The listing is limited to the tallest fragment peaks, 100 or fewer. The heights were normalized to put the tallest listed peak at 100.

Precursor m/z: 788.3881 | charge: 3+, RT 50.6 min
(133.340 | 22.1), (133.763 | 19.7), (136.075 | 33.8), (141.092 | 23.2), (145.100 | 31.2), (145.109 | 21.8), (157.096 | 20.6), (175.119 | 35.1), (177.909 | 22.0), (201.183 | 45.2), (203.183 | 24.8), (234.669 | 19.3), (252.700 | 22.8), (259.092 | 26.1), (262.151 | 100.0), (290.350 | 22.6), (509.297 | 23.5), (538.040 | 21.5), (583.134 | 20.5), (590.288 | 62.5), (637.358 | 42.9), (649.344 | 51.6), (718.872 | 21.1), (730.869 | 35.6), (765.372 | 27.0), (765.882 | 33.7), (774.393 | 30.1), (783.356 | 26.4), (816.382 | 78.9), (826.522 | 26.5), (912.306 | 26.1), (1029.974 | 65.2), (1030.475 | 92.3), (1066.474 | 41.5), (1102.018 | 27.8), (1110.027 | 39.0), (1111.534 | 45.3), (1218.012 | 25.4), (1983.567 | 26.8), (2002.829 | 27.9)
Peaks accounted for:
ion	m/z
y1 +R	175.119
y2 +S	262.151
y5 +AQE	590.288
y7 +PE	816.382
y9 +YS	1066.474
b2 +[iTRAQ8plex]-GF	509.297
b3 +Q	637.358
b8(2+)	649.344
b9(2+) +Y	730.869
b10(2+) +S	774.393
b10-NH3(2+)	765.882
imm(Y)	136.075
Putative peptide: [iTRAQ8plex]-GFQIRDFEYSPEAQESR, probability 99%
Mods: an iTRAQ 8-plex tag on the N-terminus
Formula: C97[13C]7H155N28[15N]O34
Mass error: -3.0 ppm
Matched intensity: 40%
Cleavages seen: 8 of 16
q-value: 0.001
Measured neutral mass: 2362.142 Da
Order not shown by the fragments: G1-F2, I4-E8, P11-E12, A13-E15

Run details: Source species: Triticum aestivum. Conditions of this sample: strain: near-isogenic line pair qDSI.4B.1-8; material: flag leaf; time: 7 days after anthesis; fraction: 8. The proteins had been digested by trypsin. The spectra were recorded on Q Exactive HF.